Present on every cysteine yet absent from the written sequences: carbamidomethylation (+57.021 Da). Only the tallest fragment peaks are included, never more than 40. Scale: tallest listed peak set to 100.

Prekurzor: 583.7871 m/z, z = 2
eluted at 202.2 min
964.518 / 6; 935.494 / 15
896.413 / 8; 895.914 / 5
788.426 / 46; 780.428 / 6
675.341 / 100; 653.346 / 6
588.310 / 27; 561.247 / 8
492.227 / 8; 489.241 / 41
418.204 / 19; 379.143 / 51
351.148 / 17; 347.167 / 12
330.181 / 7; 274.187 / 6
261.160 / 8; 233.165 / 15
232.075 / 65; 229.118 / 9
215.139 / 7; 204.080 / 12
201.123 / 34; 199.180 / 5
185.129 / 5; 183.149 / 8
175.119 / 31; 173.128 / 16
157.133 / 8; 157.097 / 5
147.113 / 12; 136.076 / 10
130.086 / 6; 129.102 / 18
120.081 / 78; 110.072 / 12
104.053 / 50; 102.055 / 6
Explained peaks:
175.119,y1
347.167,y3
418.204,y4
489.241,y5
588.310,y6
675.341,y7
788.426,y8
935.494,y9
232.075,b2
379.143,b3
492.227,b4
561.247,b5-H2O
204.080,a2
351.148,a3
173.128,internal LS-CO
201.123,internal LS
233.165,internal FL-CO
261.160,internal FL
104.053,imm M
120.081,imm F
Call: (carb)-GMFLSVAAGDR
Probability: 99%
Precursor error: +4.0 ppm; Intensity explained: 81%; Protein match: Sushi domain-containing protein 2 (SUSD2, Q9UGT4); Location: 548-558; Organism: Homo sapiens; Order taken from the database: G1-M2, G9-D10

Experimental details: The sample under study is from Homo sapiens. Sample conditions: material: cell line; strain: KURAMOCHI. The peptides result from digestion with trypsin. Fragmentation = HCD.